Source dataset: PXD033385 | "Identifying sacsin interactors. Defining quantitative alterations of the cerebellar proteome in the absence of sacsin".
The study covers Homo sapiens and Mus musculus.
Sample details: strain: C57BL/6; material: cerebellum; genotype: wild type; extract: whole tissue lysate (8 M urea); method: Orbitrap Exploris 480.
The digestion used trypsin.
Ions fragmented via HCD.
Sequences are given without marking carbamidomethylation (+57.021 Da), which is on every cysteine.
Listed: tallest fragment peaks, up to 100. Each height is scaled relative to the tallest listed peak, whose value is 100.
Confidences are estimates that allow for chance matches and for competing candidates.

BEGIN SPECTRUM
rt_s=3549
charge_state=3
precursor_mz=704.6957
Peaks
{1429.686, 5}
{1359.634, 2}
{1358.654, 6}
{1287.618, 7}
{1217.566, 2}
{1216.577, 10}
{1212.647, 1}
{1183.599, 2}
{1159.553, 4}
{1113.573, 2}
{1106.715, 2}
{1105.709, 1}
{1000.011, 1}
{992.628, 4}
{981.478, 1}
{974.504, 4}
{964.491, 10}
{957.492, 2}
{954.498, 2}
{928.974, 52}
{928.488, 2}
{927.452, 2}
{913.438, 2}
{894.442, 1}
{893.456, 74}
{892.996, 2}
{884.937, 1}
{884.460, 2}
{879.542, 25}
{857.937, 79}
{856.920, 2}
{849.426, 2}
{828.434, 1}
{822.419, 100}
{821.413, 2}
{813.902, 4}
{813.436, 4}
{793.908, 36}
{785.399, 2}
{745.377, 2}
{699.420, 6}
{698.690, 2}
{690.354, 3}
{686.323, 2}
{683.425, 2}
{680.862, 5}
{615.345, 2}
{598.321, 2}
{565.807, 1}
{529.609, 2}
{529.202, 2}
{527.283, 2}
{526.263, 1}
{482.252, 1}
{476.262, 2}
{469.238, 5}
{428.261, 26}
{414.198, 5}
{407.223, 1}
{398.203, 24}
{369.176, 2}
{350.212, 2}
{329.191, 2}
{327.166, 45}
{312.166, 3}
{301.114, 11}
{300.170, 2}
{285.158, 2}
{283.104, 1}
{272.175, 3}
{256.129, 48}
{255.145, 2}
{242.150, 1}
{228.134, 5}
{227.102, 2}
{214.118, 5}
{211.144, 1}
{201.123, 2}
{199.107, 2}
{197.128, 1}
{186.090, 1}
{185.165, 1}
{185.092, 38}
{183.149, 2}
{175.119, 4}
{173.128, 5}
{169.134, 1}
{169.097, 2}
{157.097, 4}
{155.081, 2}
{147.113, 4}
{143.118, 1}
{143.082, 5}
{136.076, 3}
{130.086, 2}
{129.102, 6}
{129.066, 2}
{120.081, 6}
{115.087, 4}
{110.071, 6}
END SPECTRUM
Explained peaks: 115.087 [internal AA-CO]; 120.081 [F immonium]; 129.066 [internal AG]; 143.082 [internal AA]; 155.081 [internal GP]; 157.097 [a_2]; 175.119 [y_1]; 185.092 [b_2]; 199.107 [internal PE-CO]; 214.118 [internal AAA]; 227.102 [internal PE]; 228.134 [a_3]; 255.145 [y_2-NH3]; 256.129 [b_3]; 272.175 [y_2]; 285.158 [internal GQV]; 312.166 [y_3-NH3]; 327.166 [b_4]; 329.191 [y_3]; 369.176 [internal DVGP]; 398.203 [b_5]; 428.261 [y_4]; 469.238 [b_6]; 526.263 [b_7]; 565.807 [y_10++]; 615.345 [y_11++]; 680.862 [y_12++]; 690.354 [y_6]; 698.690 [p-H2O+++]; 745.377 [y_13++]; 785.399 [b_16++]; 793.908 [y_14++]; 813.902 [y_15-NH3++]; 822.419 [y_15++]; 849.426 [y_16-NH3++]; 857.937 [y_16++]; 884.937 [y_17-NH3++]; 893.456 [y_17++]; 928.974 [y_18++]; 964.491 [y_19++]; 974.504 [y_9]; 1000.011 [y_20++]; 1113.573 [y_10-NH3]; 1212.647 [y_11-NH3]
Top hit: (ac)-AAAAAAGPEMVRGQVFDVGPR (99%)
Formula: C91H146N28O28S | Theoretical neutral mass: 2111.0582 Da | Mass error: +3.3 ppm | Intensity explained: 77% | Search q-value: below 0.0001 | Precursor neutral mass: 2111.065 Da
Likely interfering peptide: DGQILPVPNVVVR (2+), giving 301.114 [b_3]; 414.198 [b_4]; 527.283 [b_5]; 879.542 [y_8]; 992.628 [y_9]; 1105.709 [y_10]